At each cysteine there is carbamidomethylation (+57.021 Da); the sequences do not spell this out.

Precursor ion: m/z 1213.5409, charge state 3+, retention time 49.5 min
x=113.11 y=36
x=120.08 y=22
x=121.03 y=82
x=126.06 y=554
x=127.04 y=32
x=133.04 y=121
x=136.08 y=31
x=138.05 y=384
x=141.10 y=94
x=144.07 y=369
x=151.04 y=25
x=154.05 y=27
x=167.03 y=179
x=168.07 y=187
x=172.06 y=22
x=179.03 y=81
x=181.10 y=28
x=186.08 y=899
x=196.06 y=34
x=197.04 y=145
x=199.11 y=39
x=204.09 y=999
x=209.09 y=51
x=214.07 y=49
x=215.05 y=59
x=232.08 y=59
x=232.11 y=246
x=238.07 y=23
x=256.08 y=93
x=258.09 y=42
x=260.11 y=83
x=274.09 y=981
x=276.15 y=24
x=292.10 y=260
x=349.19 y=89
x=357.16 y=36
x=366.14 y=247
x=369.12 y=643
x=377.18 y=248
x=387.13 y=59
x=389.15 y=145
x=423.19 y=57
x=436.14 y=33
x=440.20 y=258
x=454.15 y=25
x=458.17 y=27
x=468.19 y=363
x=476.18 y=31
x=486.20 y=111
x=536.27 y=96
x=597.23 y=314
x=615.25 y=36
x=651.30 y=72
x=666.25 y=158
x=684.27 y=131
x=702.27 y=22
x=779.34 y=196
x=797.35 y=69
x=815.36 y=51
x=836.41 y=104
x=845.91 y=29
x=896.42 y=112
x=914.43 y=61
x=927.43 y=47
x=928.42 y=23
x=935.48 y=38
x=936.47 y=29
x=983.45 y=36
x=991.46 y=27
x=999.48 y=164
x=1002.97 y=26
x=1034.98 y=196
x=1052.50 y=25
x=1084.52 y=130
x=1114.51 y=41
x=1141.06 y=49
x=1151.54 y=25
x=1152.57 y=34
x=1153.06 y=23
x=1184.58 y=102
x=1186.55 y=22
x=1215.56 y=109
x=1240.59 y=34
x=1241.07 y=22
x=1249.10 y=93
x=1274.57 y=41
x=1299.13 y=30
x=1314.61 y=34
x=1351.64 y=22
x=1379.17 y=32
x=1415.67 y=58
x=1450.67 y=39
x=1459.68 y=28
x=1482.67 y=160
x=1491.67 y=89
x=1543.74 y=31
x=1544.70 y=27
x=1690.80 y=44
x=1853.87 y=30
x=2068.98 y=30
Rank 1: EPCVESLVSQYFQTVTDYGKDLM(ox)EK with O-linked sugar of composition HexNAc1Hex1NeuAc1 (+656.228 Da); the site is not settled
Match confidence: high
Alternative assignments: n/a
What each peak is: 120.08 = immonium F, 133.04 = immonium C(cam), 136.08 = immonium Y, 138.05 = oxonium HexNAc fragment, 144.07 = oxonium HexNAc fragment, 168.07 = oxonium HexNAc-2H2O, 186.08 = oxonium HexNAc-H2O, 199.11 = a2, 204.09 = oxonium HexNAc, 209.09 = b2-H2O, 232.11 = int(CV-CO), 258.09 = int(PC), 260.11 = int(CV), 274.09 = oxonium NeuAc-H2O, 276.15 = y2, 292.10 = oxonium NeuAc, 349.19 = int(YGK), 357.16 = int(PCV), 366.14 = oxonium HexHexNAc, 369.12 = b3-H2O, 377.18 = int(FQT), 387.13 = b3, 389.15 = int(CVE), 423.19 = y3, 468.19 = b4-H2O, 476.18 = int(CVES), 486.20 = b4, 536.27 = y4, 597.23 = b5-H2O, 615.25 = b5, 651.30 = y5, 684.27 = b6-H2O, 702.27 = b6, 797.35 = b7-H2O, 815.36 = b7, 836.41 = y7, 845.91 = y14^2+, 896.42 = b8-H2O, 914.43 = b8, 927.43 = y15^2+, 935.48 = y8-CH4SO, 983.45 = b9-H2O, 991.46 = y16^2+, 999.48 = y8, 1034.98 = y17^2+, 1084.52 = y18^2+, 1114.51 = y9, 1141.06 = y19^2+, 1152.57 = y20-CH4SO^2+, 1184.58 = y20^2+, 1215.56 = y10, 1240.59 = y21-NH3^2+, 1249.10 = y21^2+, 1274.57 = b11-H2O, 1314.61 = y11, 1415.67 = y12, 1491.67 = Y0^2+, 1543.74 = y13, 1690.80 = y14, 1853.87 = y15, 2068.98 = y17

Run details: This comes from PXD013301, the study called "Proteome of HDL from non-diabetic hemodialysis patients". Sample organism: Homo sapiens. For digestion, trypsin was used. Run on Q Exactive.